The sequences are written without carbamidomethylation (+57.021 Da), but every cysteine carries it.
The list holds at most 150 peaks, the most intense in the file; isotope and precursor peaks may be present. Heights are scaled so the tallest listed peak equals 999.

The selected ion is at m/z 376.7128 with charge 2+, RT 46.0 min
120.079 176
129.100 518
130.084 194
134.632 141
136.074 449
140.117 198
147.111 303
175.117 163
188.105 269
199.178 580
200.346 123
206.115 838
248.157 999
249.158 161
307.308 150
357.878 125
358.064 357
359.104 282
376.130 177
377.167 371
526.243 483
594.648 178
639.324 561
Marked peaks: none made
ID: unidentified

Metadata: The study identifies Nicotiana benthamiana proteins that bind RNA fragments or signal sequences involved in selective small-RNA accumulation. RNA baits were used to trap interacting proteins, which were then identified by LC-MS/MS. Digested with trypsin. Setup: Orbitrap Exploris 480, HCD.